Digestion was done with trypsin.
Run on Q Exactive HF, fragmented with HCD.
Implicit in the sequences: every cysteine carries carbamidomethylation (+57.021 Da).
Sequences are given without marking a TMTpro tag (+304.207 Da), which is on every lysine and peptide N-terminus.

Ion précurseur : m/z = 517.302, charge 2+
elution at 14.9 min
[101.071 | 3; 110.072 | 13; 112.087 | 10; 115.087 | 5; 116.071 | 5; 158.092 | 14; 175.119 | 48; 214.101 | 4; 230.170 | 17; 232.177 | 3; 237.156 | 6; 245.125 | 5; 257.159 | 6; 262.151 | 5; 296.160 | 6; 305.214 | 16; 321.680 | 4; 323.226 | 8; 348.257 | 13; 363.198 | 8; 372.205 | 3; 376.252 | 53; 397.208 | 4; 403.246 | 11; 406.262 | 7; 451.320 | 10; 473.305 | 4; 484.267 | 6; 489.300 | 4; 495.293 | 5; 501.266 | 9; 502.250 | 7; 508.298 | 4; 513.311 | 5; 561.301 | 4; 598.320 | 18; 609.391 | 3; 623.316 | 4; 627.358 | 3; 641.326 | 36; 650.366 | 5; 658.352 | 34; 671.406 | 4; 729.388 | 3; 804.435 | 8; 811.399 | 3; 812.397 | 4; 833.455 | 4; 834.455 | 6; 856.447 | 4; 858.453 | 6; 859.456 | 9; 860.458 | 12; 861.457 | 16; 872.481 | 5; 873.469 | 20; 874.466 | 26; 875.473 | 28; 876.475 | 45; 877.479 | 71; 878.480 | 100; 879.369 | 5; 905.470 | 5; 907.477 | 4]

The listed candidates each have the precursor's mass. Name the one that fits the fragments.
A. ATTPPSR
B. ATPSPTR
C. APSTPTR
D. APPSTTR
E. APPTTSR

Choice E (APPTTSR).

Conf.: 0.98
Peak labels: 112.087 R-NH3 immonium | 158.092 y1-NH3+ | 175.119 y1+ | 245.125 y2-NH3+ | 262.151 y2+ | 296.160 internal PPT | 305.214 intact tag | 348.257 a1+ | 363.198 y3+ | 376.252 b1+ | 397.208 internal PPTT | 473.305 b2+ | 508.298 precursor-H2O++ | 561.301 y5+ | 641.326 y6-NH3+ | 658.352 y6+ | 671.406 b4+